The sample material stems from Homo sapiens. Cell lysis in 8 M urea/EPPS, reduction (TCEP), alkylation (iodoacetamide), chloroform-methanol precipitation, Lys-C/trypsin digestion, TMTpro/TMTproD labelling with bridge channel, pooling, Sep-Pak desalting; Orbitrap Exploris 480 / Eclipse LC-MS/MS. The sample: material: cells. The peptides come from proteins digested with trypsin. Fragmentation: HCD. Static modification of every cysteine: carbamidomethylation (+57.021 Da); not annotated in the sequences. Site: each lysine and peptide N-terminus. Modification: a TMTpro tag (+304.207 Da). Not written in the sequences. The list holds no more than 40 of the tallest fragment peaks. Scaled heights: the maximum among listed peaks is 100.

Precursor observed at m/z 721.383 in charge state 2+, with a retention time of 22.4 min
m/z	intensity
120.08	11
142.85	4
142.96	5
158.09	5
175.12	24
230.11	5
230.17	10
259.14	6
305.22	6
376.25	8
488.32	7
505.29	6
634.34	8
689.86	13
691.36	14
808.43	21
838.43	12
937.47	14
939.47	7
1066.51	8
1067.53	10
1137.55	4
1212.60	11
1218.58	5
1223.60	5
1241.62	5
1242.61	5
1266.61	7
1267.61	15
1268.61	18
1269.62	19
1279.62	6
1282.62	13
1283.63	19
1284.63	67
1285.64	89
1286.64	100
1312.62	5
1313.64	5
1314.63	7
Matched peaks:
175.12	y1
808.43	y7
937.47	y8
1066.51	y9
376.25	b1
505.29	b2
634.34	b3
691.36	b4
838.43	b5
939.47	b6
1067.53	b7
158.09	y1-17
259.14	y2-17
120.08	F immonium
305.22	cleaved tag
Best candidate: AEEGFTQVTR [0.99]
Chemical formula: C56[13C]7H101N15[15N]2O21
Share of listed intensity explained: 26%
Cleavages seen: 8 of 9
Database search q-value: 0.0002
Protein: RNA-binding protein PNO1 (PNO1, Q9NRX1)
Location: 12-21
Precursor neutral mass: 1440.751 Da